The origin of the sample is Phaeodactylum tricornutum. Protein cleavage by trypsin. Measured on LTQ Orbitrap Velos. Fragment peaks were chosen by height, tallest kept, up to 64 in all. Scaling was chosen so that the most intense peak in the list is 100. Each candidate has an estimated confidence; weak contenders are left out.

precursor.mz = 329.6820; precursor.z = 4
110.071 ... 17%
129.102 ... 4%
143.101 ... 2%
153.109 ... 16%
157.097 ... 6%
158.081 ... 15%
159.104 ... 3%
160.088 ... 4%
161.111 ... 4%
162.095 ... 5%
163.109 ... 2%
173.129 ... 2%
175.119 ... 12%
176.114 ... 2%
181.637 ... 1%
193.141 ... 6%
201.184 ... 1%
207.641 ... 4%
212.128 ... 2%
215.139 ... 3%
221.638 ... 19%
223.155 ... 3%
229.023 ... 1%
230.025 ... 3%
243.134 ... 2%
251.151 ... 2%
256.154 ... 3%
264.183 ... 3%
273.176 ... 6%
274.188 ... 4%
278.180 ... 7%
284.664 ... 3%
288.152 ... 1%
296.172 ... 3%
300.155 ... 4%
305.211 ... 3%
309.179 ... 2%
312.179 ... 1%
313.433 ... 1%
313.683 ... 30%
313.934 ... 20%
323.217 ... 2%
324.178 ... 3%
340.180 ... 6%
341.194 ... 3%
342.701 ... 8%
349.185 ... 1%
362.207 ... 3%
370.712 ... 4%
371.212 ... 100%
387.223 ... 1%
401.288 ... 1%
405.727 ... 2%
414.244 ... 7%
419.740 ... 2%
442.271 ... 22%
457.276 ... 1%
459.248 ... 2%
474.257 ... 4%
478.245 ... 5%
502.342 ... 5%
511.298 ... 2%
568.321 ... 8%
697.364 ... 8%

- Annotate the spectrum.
  175.12 = y1 +R, 274.19 = y2 +V, 478.25 = y4 +M[+15.9949]G, 288.15 = y5^2+ +P, 442.27 = b1 +[+304.2054]-H, 221.64 = b1^2+, 278.18 = b2^2+ +I, 342.70 = b3^2+ +E, 371.21 = b4^2+ +G, 419.74 = b5^2+ +P, 414.24 = y4-CH4SO, 511.30 = y5-CH4SO, 256.15 = y5-CH4SO^2+, 568.32 = y6-CH4SO, 697.36 = y7-CH4SO, 362.21 = b4-H2O^2+, 313.68 = precursor-CH4SO^4+, 129.10 = int GV-CO, 157.10 = int GV, 215.14 = int IE-CO, 243.13 = int IE, 300.16 = int IEG, 110.07 = imm. H, 305.21 = cleaved tag, 313.93 = precursor-CH4SO^4+ iso1

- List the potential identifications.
  [+304.2054]-HIEGPM[+15.9949]GVR (confidence 0.99)

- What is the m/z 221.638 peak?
  mz=221.638; ion=b1^2+; description=the first residue (H), charge 2+

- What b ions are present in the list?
  b1, b2, b3, b4 and b5.

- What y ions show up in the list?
  y1, y2, y4 and y5.